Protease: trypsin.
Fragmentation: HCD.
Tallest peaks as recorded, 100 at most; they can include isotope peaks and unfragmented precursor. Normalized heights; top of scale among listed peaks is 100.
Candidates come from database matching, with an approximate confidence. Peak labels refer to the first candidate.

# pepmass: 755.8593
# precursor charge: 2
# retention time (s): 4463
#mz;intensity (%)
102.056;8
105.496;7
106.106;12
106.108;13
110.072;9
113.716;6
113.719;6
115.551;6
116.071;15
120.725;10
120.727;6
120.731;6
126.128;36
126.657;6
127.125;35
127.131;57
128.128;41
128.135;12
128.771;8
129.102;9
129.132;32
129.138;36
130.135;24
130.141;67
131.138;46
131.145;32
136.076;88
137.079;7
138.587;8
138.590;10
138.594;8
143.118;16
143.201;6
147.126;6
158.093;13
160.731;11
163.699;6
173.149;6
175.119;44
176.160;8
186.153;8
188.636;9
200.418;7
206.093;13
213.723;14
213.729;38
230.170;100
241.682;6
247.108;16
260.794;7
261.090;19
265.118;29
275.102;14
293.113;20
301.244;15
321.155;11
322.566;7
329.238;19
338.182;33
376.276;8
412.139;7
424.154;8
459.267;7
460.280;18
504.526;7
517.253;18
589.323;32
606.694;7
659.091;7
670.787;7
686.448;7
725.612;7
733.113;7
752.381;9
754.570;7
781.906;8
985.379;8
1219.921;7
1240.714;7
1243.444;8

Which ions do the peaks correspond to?
y_1+ +R (175.119) | y_2+ +Y (338.182) | b_1+ +(+229.16)-V (329.238) | b_2+ +M (460.280) | b_3+ +E (589.323) | b_4+ +Y (752.381) | y_1-NH3+ (158.093) | y_2-NH3+ (321.155) | a_1+ (301.244) | internal MEY (424.154) | imm E (102.056) | imm Y (136.076) | intact tag (230.170) | tag reporter (126.128) | tag reporter (127.125) | tag reporter (127.131) | tag reporter (128.128) | tag reporter (128.135) | tag reporter (129.132) | tag reporter (129.138) | tag reporter (130.135) | tag reporter (130.141) | tag reporter (131.138) | tag reporter (131.145) | imm Y isotope (137.079)

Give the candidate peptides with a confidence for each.
(+229.16)-VMEYEYEYR, 0.99